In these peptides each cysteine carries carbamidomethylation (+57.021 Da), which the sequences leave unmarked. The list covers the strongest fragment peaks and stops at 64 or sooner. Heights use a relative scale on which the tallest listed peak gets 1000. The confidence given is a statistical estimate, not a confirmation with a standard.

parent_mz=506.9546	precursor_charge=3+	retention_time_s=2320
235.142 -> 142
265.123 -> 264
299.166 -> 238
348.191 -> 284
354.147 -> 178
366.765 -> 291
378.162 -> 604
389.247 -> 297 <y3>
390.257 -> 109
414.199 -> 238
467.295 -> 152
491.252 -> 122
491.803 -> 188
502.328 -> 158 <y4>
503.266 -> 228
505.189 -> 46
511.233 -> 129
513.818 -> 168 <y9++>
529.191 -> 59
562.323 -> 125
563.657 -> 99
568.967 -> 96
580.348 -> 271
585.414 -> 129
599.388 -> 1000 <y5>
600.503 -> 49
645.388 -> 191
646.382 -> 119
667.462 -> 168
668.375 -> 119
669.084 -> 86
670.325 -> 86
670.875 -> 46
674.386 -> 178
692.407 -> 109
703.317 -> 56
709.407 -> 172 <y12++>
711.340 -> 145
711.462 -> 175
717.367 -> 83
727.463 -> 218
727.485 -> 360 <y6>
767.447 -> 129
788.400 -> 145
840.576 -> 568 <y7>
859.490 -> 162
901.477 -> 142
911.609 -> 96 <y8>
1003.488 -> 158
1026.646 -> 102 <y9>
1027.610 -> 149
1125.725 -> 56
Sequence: TEYVDALKPLLTR [almost certain, 99%]
PTMs: none
Formula: C69H115N17O21
Precursor mass error: -2.2 ppm
Explained intensity: 30%
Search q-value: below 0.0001
Protein: Uronate isomerase (uxaC, B8H5V4)
Protein positions: 334-346
Species: Caulobacter vibrioides
Neutral mass: 1517.842 Da
Order taken from the database: E2-V4, L11-R13

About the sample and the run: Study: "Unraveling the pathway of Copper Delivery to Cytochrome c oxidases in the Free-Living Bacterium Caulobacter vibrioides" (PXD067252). Species of origin: Caulobacter vibrioides NA1000. Sample details: strain: NA1000; material: whole cells. Digestion protease: trypsin. Instrument: timsTOF Pro.